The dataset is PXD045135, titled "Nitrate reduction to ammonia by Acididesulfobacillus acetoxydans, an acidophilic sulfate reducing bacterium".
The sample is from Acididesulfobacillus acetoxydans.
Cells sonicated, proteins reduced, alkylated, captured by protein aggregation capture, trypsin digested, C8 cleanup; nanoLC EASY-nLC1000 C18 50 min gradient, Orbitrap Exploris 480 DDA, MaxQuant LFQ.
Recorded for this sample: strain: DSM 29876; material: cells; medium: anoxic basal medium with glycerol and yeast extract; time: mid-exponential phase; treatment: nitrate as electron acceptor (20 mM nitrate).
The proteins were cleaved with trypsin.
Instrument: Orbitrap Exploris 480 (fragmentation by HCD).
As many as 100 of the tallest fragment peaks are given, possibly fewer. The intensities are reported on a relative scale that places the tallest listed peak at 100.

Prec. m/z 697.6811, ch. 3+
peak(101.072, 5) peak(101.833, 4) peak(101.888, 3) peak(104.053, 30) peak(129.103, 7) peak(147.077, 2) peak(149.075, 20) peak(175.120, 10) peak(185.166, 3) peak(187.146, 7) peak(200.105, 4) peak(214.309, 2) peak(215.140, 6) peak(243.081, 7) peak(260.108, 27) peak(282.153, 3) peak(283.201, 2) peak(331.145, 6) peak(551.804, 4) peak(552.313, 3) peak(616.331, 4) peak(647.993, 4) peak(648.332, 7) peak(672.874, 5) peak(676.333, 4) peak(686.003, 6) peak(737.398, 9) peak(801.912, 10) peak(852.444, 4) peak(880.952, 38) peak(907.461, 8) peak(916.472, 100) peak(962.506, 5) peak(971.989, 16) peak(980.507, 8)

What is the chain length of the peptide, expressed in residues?
18 residues.

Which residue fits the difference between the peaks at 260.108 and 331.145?
The spacing of 71.037 matches alanine (A), whose residue mass is 71.037.

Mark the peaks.
175.120: y1+, 551.804: y9++, 616.331: y10++, 672.874: y11++, 737.398: y12++, 801.912: y13++, 852.444: y14++, 880.952: y15++, 916.472: y16++, 980.507: y17++, 260.108: b2+, 331.145: b3+, 907.461: y16-H2O++, 971.989: y17-NH3++, 243.081: b2-NH3+, 200.105: QA internal, 101.072: Q immonium, 104.053: M immonium

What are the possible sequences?
MQAGTEEIEEMIGRLVER 99%

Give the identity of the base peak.
You are looking at y16++ at m/z 916.472, which corresponds to the last 16 residues (AGTEEIEEMIGRLVER), charge 2+.

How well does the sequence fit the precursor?
Calc. m/z 697.6785, error +3.7 ppm.